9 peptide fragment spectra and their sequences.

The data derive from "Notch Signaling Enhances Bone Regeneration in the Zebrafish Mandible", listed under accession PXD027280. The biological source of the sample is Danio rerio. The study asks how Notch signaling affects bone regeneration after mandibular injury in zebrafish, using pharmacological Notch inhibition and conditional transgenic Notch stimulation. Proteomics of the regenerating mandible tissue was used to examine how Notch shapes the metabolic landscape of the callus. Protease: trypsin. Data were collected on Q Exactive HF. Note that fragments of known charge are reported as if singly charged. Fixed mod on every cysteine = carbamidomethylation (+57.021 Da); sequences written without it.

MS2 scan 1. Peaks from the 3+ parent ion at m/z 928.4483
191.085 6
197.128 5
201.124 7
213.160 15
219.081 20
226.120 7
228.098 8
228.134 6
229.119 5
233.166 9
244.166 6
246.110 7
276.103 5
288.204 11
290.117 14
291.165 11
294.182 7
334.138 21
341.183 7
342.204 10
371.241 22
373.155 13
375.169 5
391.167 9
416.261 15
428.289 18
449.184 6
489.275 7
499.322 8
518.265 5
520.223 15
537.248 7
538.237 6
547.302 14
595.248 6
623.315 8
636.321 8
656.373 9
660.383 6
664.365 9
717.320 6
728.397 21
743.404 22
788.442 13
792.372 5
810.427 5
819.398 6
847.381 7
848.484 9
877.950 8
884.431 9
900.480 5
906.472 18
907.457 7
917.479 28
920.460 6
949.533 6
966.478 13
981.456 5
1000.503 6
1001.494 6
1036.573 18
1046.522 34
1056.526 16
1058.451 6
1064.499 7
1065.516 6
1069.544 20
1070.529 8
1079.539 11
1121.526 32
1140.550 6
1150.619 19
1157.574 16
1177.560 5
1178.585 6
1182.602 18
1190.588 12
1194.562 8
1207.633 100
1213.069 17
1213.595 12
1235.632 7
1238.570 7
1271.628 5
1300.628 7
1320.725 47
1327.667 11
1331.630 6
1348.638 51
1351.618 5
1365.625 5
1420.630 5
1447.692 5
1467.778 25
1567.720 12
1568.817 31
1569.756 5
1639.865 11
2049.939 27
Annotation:
y7	743.404
y3	371.241
y9	1069.544
y10	1182.602
y8	906.472
y22-NH3++	1213.069
b2	213.160
y11-H2O	1327.667
b3	342.204
y6	656.373
y18++	1065.516
b10	981.456
b13	1351.618
b14-H2O	1420.630
Suggested sequence: VIEGPSADDPPCISYLYYSAVDPVR
Confidence: 90%
PTMs: only the fixed ones
Precursor error: +2.5 ppm
Backbone bonds with an ion: 11 of 24
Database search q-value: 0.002
Taxon: Danio rerio

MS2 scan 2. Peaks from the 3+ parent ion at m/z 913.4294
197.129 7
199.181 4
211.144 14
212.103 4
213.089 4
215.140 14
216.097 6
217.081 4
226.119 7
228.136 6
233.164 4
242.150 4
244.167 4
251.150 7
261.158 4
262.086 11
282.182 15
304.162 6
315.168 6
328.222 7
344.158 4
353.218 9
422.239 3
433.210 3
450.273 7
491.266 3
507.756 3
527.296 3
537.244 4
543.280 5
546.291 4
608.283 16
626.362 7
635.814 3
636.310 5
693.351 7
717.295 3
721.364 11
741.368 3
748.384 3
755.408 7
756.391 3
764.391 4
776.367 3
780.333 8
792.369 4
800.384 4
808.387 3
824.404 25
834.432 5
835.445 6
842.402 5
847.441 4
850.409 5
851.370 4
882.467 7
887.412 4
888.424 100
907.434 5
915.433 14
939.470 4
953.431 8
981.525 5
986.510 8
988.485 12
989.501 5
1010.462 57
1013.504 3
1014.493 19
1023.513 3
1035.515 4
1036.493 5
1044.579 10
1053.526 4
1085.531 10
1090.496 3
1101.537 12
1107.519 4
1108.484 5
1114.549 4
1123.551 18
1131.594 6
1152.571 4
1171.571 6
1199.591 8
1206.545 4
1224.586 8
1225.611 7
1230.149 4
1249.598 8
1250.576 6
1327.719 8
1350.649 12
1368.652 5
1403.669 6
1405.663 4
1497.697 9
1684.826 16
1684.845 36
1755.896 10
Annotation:
y8	1010.462
y6	824.404
b8	1014.493
y9	1123.551
b7	915.433
b9	1085.531
b10	1199.591
a8	986.510
y10	1224.586
y7	953.431
b6	755.408
b5	626.362
y5	693.351
y2	304.162
b9++	543.280
p-H2O+++	907.434
y4	546.291
b14++	808.387
y3	433.210
b11++	635.814
b4	527.296
b8++	507.756
Suggested sequence: RQELVECVANADETLGEMFLEER
Confidence: 99%
PTMs: only the fixed ones
Precursor error: -0.9 ppm
Backbone bonds with an ion: 17 of 22
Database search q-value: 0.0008
Taxon: Danio rerio

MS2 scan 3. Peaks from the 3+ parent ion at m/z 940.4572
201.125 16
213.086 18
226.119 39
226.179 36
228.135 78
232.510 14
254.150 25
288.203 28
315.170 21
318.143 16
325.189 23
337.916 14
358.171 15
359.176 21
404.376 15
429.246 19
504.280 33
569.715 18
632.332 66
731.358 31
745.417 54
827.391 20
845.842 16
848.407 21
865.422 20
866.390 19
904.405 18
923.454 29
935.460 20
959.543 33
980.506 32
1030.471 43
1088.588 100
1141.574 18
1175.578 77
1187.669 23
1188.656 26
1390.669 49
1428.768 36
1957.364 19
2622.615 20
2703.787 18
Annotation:
y9	1088.588
b2	228.135
y5	632.332
y6	745.417
y8	959.543
y4	504.280
y2	288.203
y10	1187.669
b3	359.176
Suggested sequence: VQMESGVCEEQLNQVETLLQTDIR
Confidence: 90%
PTMs: only the fixed ones
Precursor error: +0.7 ppm
Backbone bonds with an ion: 9 of 23
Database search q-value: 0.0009
Taxon: Danio rerio

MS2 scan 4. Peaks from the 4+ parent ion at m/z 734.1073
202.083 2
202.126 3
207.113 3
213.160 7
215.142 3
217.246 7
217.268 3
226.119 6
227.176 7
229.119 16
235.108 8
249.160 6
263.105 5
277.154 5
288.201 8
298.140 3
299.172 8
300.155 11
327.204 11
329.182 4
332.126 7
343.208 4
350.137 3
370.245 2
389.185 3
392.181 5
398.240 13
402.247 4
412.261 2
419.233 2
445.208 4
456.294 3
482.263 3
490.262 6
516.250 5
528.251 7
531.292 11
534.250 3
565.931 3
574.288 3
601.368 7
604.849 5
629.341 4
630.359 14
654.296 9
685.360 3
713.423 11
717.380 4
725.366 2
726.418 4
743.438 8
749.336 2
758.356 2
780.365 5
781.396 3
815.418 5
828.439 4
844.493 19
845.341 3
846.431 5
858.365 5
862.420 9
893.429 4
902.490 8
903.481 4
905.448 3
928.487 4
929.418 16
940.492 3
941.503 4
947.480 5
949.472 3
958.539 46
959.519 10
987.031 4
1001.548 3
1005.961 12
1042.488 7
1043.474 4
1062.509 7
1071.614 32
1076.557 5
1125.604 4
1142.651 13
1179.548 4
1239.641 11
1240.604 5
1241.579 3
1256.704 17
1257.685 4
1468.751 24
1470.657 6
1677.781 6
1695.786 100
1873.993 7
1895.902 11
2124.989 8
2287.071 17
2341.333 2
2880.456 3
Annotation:
y14	1695.786
y19	2287.071
y8	929.418
y17++	1005.961
y16	1895.902
b3	300.155
y11++	654.296
y18++	1062.509
y4	528.251
y9	1042.488
internal-DFS-H2O	332.126
y14-H2O	1677.781
y12	1470.657
b5-H2O	516.250
internal-YLD	392.181
y7	858.365
b6-H2O	629.341
y10	1179.548
internal-DFS	350.137
b5	534.250
y14+++	565.931
Suggested sequence: AIDFSIYLDSLPQYQHLASQDESHR
Confidence: 99%
PTMs: none
Precursor error: +0.3 ppm
Backbone bonds with an ion: 14 of 24
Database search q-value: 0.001
Taxon: Danio rerio

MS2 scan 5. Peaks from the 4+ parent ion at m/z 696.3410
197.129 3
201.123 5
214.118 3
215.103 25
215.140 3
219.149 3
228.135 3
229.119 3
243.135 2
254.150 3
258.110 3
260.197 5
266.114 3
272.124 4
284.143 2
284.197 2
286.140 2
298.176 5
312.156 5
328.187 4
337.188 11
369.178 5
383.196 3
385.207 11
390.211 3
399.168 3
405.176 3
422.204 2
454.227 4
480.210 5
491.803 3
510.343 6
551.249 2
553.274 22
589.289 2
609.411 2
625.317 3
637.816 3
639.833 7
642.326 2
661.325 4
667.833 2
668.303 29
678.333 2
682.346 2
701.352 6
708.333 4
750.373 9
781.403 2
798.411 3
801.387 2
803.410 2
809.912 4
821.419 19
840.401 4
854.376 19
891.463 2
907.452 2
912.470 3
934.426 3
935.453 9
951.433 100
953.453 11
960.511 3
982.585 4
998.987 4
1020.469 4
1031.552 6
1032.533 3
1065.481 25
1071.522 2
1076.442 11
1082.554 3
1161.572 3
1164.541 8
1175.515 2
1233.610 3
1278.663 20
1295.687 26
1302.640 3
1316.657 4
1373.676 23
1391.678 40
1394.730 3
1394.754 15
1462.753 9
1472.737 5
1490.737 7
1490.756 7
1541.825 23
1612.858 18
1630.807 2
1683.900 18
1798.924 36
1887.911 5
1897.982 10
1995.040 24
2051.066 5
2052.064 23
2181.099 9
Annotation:
y7	951.433
b14	1391.678
y5	668.303
y8	1065.481
b14-H2O	1373.676
y4	553.274
y6	854.376
b8	821.419
a15	1462.753
y9	1164.541
b15	1490.756
b10	1031.552
internal-PIS	298.176
b15-H2O	1472.737
b16++	809.912
b7	708.333
b13-H2O	1316.657
a3	228.135
internal-PWD	399.168
y3	390.211
b12	1233.610
b8-H2O	803.410
b16-NH3++	801.387
b13++	667.833
b18-H2O++	907.452
Suggested sequence: APSDLSHLPISDTGVQVNPWDYSQR
Confidence: 99%
PTMs: none
Precursor error: -0.3 ppm
Backbone bonds with an ion: 14 of 24
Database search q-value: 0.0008
Taxon: Danio rerio

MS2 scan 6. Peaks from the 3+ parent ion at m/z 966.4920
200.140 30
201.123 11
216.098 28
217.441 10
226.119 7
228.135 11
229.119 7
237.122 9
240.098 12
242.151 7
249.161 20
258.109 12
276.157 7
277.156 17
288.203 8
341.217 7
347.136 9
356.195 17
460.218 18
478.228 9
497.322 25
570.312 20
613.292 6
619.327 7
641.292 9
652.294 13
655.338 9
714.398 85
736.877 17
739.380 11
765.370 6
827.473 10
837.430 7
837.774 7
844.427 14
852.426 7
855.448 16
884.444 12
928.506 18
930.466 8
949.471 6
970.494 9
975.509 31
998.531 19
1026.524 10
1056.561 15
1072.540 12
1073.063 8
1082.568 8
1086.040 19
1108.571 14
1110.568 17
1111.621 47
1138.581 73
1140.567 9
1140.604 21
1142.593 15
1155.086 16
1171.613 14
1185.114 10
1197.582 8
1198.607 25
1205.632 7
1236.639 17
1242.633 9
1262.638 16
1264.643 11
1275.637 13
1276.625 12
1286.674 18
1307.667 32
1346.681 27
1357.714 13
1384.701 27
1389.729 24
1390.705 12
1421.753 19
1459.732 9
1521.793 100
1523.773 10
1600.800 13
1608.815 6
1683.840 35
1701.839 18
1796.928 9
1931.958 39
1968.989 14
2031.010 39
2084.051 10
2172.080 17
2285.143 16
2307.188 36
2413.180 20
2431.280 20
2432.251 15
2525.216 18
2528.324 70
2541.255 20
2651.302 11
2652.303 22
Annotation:
y9	1138.581
y18	2031.010
y20	2307.188
y8	975.509
y11	1346.681
a2	249.161
b4-H2O	460.218
b2	277.156
y10	1275.637
y5	652.294
y19++	1072.540
b4	478.228
y12	1459.732
y2	276.157
y6	765.370
Suggested sequence: IYNSIYIGSQDALIAHYPLIFNDEK
Confidence: 99%
PTMs: none
Precursor error: -3.6 ppm
Backbone bonds with an ion: 13 of 24
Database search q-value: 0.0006
Taxon: Danio rerio

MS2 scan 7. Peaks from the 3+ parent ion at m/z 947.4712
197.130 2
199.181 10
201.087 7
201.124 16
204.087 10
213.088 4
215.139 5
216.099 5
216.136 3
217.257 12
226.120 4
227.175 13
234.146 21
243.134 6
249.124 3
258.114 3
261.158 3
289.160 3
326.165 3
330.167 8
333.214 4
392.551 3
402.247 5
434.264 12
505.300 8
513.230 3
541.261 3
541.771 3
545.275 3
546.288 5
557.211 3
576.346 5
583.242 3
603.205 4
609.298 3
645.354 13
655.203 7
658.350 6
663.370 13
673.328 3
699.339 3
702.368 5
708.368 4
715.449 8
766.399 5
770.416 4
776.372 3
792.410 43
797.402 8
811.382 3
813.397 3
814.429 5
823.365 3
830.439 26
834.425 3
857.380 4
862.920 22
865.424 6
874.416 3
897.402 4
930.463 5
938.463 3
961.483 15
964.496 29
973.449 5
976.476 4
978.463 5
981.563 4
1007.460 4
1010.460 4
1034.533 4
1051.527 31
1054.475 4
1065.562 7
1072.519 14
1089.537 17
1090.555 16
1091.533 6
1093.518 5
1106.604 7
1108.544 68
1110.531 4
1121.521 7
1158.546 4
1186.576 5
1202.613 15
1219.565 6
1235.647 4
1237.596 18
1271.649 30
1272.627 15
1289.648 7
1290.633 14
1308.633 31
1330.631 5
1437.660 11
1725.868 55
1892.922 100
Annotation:
y12	1108.544
y8	792.410
y14	1308.633
y11	1051.527
b12-H2O	1271.649
y10	964.496
b8	830.439
y2	234.146
y13	1237.596
b10	1089.537
y12-H2O	1090.555
internal-LS	201.124
b11	1202.613
b12-NH3	1272.627
b9	961.483
y14-H2O	1290.633
b10-NH3	1072.519
b2	227.175
y7	663.370
b6	645.354
y4	434.264
y15	1437.660
a2	199.181
internal-SLE	330.167
y5	505.300
internal-EA	201.087
b12	1289.648
y13-H2O	1219.565
internal-LE	243.134
y12-NH3	1091.533
y6	576.346
b5	546.288
b7	702.368
internal-LE-CO	215.139
y3	333.214
internal-LF	261.158
y2-H2O	216.136
Suggested sequence: LLFGDVGQMQLSLEAEGSTAESAATVSK at M+1
Confidence: 90%
PTMs: none
Backbone bonds with an ion: 22 of 27

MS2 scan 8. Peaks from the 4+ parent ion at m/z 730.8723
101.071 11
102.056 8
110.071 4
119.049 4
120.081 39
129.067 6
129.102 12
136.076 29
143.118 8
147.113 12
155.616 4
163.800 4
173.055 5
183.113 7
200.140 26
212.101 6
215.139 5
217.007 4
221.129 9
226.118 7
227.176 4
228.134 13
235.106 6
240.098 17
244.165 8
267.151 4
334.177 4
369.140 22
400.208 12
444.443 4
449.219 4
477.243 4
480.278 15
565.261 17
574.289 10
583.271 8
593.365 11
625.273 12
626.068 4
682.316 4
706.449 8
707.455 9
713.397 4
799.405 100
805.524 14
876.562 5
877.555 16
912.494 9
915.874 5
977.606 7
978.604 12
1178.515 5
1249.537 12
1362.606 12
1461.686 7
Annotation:
y7	799.405
Imm-F	120.081
Imm-Y	136.076
b11++	625.273
b11	1249.537
y7++	400.208
b12	1362.606
Imm-Q	101.071
y5	574.289
y8	912.494
a2	221.129
Imm-E	102.056
internal-PQ	226.118
b13	1461.686
b10	1178.515
internal-VYA	334.177
internal-LL	227.176
Suggested sequence: TFDEADREVDAIVYALSLLPQSSPQR
Confidence: 90%
PTMs: none
Precursor error: -0.5 ppm
Backbone bonds with an ion: 7 of 25
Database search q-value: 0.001
Taxon: Danio rerio

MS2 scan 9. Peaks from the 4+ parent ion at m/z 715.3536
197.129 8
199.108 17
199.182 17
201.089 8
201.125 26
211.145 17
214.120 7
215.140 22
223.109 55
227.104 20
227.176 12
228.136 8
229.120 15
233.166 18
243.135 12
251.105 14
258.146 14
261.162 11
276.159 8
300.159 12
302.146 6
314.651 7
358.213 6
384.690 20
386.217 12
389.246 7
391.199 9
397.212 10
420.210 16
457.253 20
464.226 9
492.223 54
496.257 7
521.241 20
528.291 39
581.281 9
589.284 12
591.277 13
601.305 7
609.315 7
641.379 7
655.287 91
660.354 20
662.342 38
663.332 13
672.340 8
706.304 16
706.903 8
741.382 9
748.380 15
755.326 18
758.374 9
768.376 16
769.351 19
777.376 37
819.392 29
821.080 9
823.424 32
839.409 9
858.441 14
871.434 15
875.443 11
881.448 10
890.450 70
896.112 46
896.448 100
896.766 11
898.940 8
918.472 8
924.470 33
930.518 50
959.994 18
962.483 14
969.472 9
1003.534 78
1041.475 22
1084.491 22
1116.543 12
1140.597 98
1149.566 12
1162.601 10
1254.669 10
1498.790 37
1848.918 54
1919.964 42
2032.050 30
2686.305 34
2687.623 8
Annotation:
y25+++ iso1	896.448
y10	1140.597
internal-PEGAHY	655.287
y9	1003.534
y8	890.450
internal-PEGAH	492.223
y25+++	896.112
y6	662.342
y14	1498.790
y7	777.376
y25	2686.305
y17++	924.470
y15++	823.424
y19	2032.050
y18++	959.994
y2-H2O	258.146
internal-GEL	300.159
y14-NH3++	741.382
y25++++	672.340
y2	276.159
y3	389.246
Suggested sequence: TAPEGAHYLASDFSSALHLLDSGELEK
Confidence: 90%
PTMs: none
Precursor error: +2.9 ppm
Backbone bonds with an ion: 13 of 26
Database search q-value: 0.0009
Taxon: Danio rerio